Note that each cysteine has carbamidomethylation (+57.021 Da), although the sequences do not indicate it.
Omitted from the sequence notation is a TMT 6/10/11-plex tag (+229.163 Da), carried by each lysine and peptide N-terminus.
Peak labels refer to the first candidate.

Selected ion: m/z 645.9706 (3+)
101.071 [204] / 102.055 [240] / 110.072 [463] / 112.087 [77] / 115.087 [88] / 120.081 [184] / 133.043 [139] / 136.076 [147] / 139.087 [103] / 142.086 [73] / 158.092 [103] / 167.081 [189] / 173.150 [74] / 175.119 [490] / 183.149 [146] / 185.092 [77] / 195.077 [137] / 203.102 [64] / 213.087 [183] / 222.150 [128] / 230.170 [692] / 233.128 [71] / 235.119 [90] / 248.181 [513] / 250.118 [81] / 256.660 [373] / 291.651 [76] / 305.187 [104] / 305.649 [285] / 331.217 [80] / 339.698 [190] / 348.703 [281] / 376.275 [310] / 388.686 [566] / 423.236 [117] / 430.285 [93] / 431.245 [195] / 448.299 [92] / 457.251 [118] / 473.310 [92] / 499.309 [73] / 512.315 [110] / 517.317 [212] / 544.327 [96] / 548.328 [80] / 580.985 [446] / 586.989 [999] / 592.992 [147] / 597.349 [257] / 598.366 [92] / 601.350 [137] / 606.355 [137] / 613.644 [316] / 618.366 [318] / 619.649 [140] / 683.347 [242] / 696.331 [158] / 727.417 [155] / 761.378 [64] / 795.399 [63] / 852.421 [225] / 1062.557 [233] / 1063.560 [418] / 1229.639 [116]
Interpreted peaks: 175.119 = y1; 423.236 = y3; 696.331 = y6; 795.399 = y7; 852.421 = y8; 1062.557 = y10; 222.150 = b2²⁺; 305.649 = b3²⁺; 158.092 = y1-NH3; 512.315 = b3-H3PO4; 256.660 = b3-H3PO4²⁺; 305.187 = b4-H3PO4²⁺; 388.686 = b5-H3PO4²⁺; 102.055 = E immonium; 112.087 = R-NH3 immonium; 120.081 = F immonium; 230.170 = intact tag
Best candidate: GRS(+79.97)PS(+79.97)PLGVGSETFR
Confidence in the match: confident
Mods: phosphorylation on S3 and phosphorylation on S5; Chemical formula: C74[13C]4H129N22[15N]O30P2; Calculated mass: 1934.8855 Da; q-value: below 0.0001; Species: Mus musculus; Precursor neutral mass: 1934.890 Da; Residues whose order the peaks leave open: G1-R2, P4-S5, P6-L7, G10-E12, T13-F14

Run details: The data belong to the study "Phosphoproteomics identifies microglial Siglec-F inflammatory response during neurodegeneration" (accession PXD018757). Source organism: Mus musculus. Conditions of this sample: method: TMT labelled, phosphopeptide enrichment, LC-MS/MS. Digestion was done with trypsin. Fragmentation used: HCD.